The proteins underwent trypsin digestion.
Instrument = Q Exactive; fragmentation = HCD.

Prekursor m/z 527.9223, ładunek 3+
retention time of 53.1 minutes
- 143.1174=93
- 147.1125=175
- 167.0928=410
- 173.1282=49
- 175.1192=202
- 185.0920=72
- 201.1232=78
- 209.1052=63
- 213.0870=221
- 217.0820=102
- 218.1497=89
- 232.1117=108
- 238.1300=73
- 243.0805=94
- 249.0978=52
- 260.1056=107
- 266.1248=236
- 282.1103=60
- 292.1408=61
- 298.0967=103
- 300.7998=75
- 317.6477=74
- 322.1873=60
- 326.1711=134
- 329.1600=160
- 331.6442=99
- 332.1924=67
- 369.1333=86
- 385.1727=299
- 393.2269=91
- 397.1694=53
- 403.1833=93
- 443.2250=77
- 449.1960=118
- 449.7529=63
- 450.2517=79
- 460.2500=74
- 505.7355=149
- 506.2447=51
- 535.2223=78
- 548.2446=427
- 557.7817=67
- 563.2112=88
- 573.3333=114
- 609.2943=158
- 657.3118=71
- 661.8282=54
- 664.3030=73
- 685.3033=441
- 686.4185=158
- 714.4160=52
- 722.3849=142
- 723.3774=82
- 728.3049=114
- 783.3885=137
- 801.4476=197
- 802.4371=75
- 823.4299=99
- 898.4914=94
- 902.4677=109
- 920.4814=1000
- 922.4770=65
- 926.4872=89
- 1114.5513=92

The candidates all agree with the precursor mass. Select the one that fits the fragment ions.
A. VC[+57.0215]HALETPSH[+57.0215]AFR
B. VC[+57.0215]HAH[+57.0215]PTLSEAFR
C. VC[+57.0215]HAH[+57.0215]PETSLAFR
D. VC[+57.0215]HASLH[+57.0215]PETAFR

Selected: B, VC[+57.0215]HAH[+57.0215]PTLSEAFR.

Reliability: 85%
Explained peaks:
m/z 175.12: y1
m/z 322.19: y2
m/z 393.23: y3
m/z 609.29: y5
m/z 722.38: y6
m/z 823.43: y7
m/z 920.48: y8
m/z 1114.55: y9
m/z 557.78: y9++
m/z 661.83: y11++
m/z 260.11: b2
m/z 397.17: b3
m/z 331.64: b5++
m/z 902.47: y8-H2O
m/z 232.11: a2
m/z 369.13: int. C[+57.0215]HA
m/z 403.18: int. HAH[+57.0215]
m/z 563.21: int. C[+57.0215]HAH[+57.0215]